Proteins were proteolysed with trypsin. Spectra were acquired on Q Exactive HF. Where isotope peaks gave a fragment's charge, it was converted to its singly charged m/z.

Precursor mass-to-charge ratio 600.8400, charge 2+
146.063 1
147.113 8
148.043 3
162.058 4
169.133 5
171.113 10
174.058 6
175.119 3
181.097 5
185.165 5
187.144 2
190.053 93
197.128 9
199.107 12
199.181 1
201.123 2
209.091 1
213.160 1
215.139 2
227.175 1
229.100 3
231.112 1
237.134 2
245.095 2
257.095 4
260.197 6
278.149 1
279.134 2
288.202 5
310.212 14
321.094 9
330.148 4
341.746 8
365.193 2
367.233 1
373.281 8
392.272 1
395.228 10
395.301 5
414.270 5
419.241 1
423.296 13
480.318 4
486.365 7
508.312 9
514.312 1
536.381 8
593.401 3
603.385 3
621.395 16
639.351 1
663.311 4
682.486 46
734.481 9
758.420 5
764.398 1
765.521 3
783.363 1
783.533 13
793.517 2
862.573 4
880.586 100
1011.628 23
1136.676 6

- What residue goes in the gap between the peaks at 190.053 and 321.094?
  The separation is 131.041, consistent with methionine (M) at residue mass 131.040.

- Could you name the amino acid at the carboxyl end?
  The residue is lysine (K).

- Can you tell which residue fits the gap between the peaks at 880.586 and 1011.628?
  Peak-to-peak difference 131.042; matches methionine (M), residue mass 131.040.

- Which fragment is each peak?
  147.113 [y(1) +K], 260.197 [y(2) +L], 373.281 [y(3) +L], 486.365 [y(4) +I], 682.486 [y(6) +PV], 341.746 [y(6)++], 783.533 [y(7) +T], 392.272 [y(7)++], 880.586 [y(8) +P], 1011.628 [y(9) +M], 190.053 [b(1) +[+42.0106]-M[+15.9949]], 321.094 [b(2) +M], 765.521 [y(7)-H2O], 862.573 [y(8)-H2O], 257.095 [b(2)-CH4SO], 764.398 [b(7)-CH4SO], 162.058 [a(1)], 169.133 [internal PV-CO], 171.113 [internal PT-CO], 181.097 [internal PT-H2O], 185.165 [internal VI-CO], 197.128 [internal PV], 199.107 [internal PT], 199.181 [internal IL-CO], 213.160 [internal VI], 227.175 [internal IL], 229.100 [internal MP], 310.212 [internal PVI], 330.148 [internal MPT], 395.228 [internal PTPV], 423.296 [internal PVIL], 508.312 [internal PTPVI], 536.381 [internal PVILL], 621.395 [internal PTPVIL]

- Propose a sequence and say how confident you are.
  [+42.0106]-M[+15.9949]MPTPVILLK, 95%

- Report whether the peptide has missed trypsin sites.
  None were missed.

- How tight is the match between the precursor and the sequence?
  Compared with the calculated m/z (600.8402), the error amounts to -0.3 ppm.

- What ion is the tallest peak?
  Identity of m/z 880.586: y(8) - the last 8 residues (PTPVILLK), charge 1+.

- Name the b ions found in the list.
  b1 and b2.